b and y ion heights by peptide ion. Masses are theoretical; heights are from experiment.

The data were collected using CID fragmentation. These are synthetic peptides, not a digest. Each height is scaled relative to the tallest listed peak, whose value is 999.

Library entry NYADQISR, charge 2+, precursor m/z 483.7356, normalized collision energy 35
175.119 | 20 [y1],
262.151 | 80 [y2],
278.114 | 280 [b2],
349.151 | 140 [b3],
375.235 | 50 [y3],
426.714 | 90 [y7++],
464.178 | 30 [b4],
503.294 | 60 [y4],
592.236 | 20 [b5],
618.321 | 280 [y5],
689.358 | 999 [y6],
705.320 | 40 [b6],
792.352 | 20 [b7]

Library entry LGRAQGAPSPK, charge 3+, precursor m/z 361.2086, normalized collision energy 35
199.629 | 30 [b4++],
214.629 | 280 [y4++],
244.166 | 70 [y2],
250.147 | 70 [y5++],
263.658 | 90 [b5++],
278.658 | 10 [y6++],
292.169 | 20 [b6++],
327.688 | 300 [b7++],
331.198 | 30 [y3],
398.251 | 10 [b4],
419.730 | 20 [b9++],
428.250 | 879 [y4],
456.257 | 80 [y9++],
468.257 | 20 [b10++],
484.767 | 999 [y10++],
499.287 | 30 [y5],
526.310 | 50 [b5],
556.309 | 170 [y6],
583.331 | 30 [b6],
654.368 | 80 [b7]

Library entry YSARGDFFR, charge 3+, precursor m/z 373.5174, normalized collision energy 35
175.119 | 20 [y1],
235.132 | 10 [y3++],
251.103 | 60 [b2],
322.140 | 40 [b3],
325.648 | 20 [b6++],
399.206 | 20 [y6++],
434.725 | 699 [y7++],
469.256 | 80 [y3],
478.241 | 999 [b4]

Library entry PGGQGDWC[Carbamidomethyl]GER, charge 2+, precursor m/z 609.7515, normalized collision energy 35
175.119 | 30 [y1],
212.103 | 60 [b3],
304.162 | 20 [y2],
340.162 | 180 [b4],
361.183 | 160 [y3],
397.183 | 40 [b5],
504.204 | 40 [y8++],
512.210 | 569 [b6],
521.214 | 240 [y4],
532.714 | 40 [y9++],
561.225 | 60 [y10++],
698.289 | 40 [b7],
707.293 | 999 [y5],
822.320 | 180 [y6],
858.320 | 30 [b8],
879.341 | 699 [y7],
1007.400 | 70 [y8],
1044.384 | 90 [b10],
1064.421 | 220 [y9],
1121.443 | 270 [y10]

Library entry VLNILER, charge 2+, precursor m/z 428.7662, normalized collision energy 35
175.119 | 30 [y1],
213.160 | 300 [b2],
304.162 | 100 [y2],
322.690 | 30 [y5++],
327.203 | 170 [b3],
379.232 | 20 [y6++],
417.246 | 290 [y3],
440.287 | 90 [b4],
530.330 | 150 [y4],
553.371 | 50 [b5],
644.373 | 999 [y5],
682.413 | 20 [b6],
757.457 | 50 [y6]

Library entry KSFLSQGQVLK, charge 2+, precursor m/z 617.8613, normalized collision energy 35
216.134 | 50 [b2],
260.197 | 150 [y2],
346.192 | 40 [b6++],
359.265 | 90 [y3],
363.203 | 40 [b3],
438.732 | 30 [b8++],
476.287 | 180 [b4],
487.324 | 30 [y4],
488.267 | 40 [b9++],
510.298 | 20 [y9++],
544.345 | 280 [y5],
553.814 | 20 [y10++],
563.319 | 60 [b5],
672.404 | 160 [y6],
691.377 | 70 [b6],
748.399 | 40 [b7],
759.436 | 889 [y7],
872.520 | 360 [y8],
876.457 | 160 [b8],
975.526 | 410 [b9],
1019.588 | 450 [y9],
1088.610 | 450 [b10],
1106.620 | 999 [y10]

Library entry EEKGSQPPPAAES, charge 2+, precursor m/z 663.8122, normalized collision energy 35
235.092 | 10 [y2],
306.130 | 20 [y3],
474.219 | 90 [y5],
475.733 | 20 [b9++],
511.251 | 40 [b10++],
531.241 | 30 [b5],
534.770 | 50 [y11++],
546.770 | 140 [b11++],
571.272 | 999 [y6],
599.291 | 10 [y12++],
611.291 | 589 [b12++],
668.325 | 30 [y7],
756.352 | 759 [b7],
853.405 | 70 [b8],
940.437 | 30 [y10],
950.458 | 20 [b9],
1021.495 | 110 [b10],
1068.532 | 20 [y11],
1092.532 | 110 [b11]

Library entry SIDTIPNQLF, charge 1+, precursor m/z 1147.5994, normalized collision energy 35
618.325 | 999 [y5],
731.409 | 30 [y6],
832.456 | 20 [y7],
869.436 | 50 [b8],
947.483 | 80 [y8],
982.520 | 180 [b9]

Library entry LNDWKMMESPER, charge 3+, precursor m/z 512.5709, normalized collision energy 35
175.119 | 10 [y1],
201.111 | 60 [y3++],
228.134 | 100 [b2],
244.627 | 40 [y4++],
304.162 | 10 [y2],
343.161 | 50 [b3],
374.668 | 20 [y6++],
401.214 | 160 [y3],
440.189 | 20 [y7++],
460.212 | 30 [b7++],
488.246 | 210 [y4],
504.236 | 90 [y8++],
524.733 | 20 [b8++],
529.241 | 20 [b4],
568.249 | 40 [b9++],
597.276 | 170 [y9++],
617.289 | 150 [y5],
654.789 | 999 [y10++],
657.336 | 10 [b5],
711.811 | 669 [y11++],
748.329 | 40 [y6],
788.376 | 20 [b6],
879.370 | 20 [y7],
919.416 | 20 [b7]

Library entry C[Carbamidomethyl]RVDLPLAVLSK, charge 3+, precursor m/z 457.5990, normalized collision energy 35
234.145 | 20 [y2],
259.171 | 10 [y5++],
266.121 | 30 [b4++],
322.663 | 120 [b5++],
347.229 | 50 [y3],
364.239 | 999 [y7++],
371.189 | 280 [b6++],
420.781 | 20 [y8++],
427.731 | 190 [b7++],
446.297 | 120 [y4],
463.250 | 20 [b8++],
512.784 | 80 [b9++],
517.334 | 250 [y5],
531.234 | 90 [b4],
569.326 | 40 [b10++],
612.842 | 30 [b11++],
630.419 | 130 [y6],
644.318 | 450 [b5],
727.471 | 200 [y7],
854.455 | 20 [b7]

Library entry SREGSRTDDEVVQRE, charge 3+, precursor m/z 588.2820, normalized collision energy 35
244.140 | 40 [b2],
304.162 | 20 [y2],
337.172 | 70 [b6++],
373.183 | 50 [b3],
387.696 | 30 [b7++],
430.204 | 30 [b4],
432.220 | 70 [y3],
445.210 | 899 [b8++],
502.723 | 959 [b9++],
517.237 | 50 [b5],
531.289 | 220 [y4],
545.754 | 999 [y9++],
567.245 | 170 [b10++],
616.779 | 180 [b11++],
630.357 | 250 [y5],
666.313 | 230 [b12++],
667.321 | 50 [y11++],
695.831 | 210 [y12++],
730.342 | 200 [b13++],
759.400 | 629 [y6],
760.353 | 539 [y13++],
774.385 | 10 [b7],
808.393 | 50 [b14++],
874.427 | 330 [y7],
989.453 | 30 [y8],
1090.501 | 20 [y9]

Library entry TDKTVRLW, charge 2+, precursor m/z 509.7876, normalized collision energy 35
205.097 | 624 [y1],
217.082 | 75 [b2],
318.181 | 50 [y2],
345.177 | 75 [b3],
351.201 | 50 [b6++],
401.750 | 674 [y6++],
407.743 | 175 [b7++],
446.225 | 125 [b4],
459.264 | 125 [y7++],
474.282 | 175 [y3],
573.351 | 325 [y4],
674.398 | 774 [y5],
701.394 | 75 [b6],
802.493 | 125 [y6],
814.478 | 999 [b7]

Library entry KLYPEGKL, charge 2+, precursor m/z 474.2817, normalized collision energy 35
242.186 | 160 [b2],
260.197 | 50 [y2],
272.160 | 20 [y5++],
316.176 | 10 [b5++],
317.218 | 440 [y3],
344.687 | 80 [b6++],
353.692 | 50 [y6++],
405.250 | 639 [b3],
408.734 | 160 [b7++],
410.234 | 90 [y7++],
446.261 | 260 [y4],
502.302 | 30 [b4],
543.314 | 999 [y5],
631.345 | 579 [b5],
688.366 | 300 [b6],
706.377 | 979 [y6],
816.461 | 320 [b7],
819.461 | 659 [y7]

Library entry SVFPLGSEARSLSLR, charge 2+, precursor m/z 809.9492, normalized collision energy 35
288.203 | 30 [y2],
334.176 | 30 [b3],
375.235 | 190 [y3],
401.748 | 110 [y7++],
431.229 | 30 [b4],
466.270 | 60 [y8++],
488.319 | 70 [y4],
538.296 | 50 [y10++],
544.313 | 20 [b5],
566.293 | 20 [b11++],
575.351 | 240 [y5],
594.838 | 30 [y11++],
601.334 | 30 [b6],
622.835 | 40 [b12++],
643.365 | 529 [y12++],
666.351 | 30 [b13++],
688.366 | 50 [b7],
716.899 | 390 [y13++],
722.893 | 50 [b14++],
731.452 | 50 [y6],
766.433 | 120 [y14++],
802.489 | 999 [y7],
931.532 | 30 [y8],
1018.564 | 30 [y9],
1044.547 | 120 [b10],
1075.585 | 40 [y10],
1131.579 | 40 [b11],
1188.670 | 30 [y11],
1244.663 | 390 [b12],
1285.722 | 90 [y12],
1331.695 | 50 [b13],
1444.779 | 280 [b14]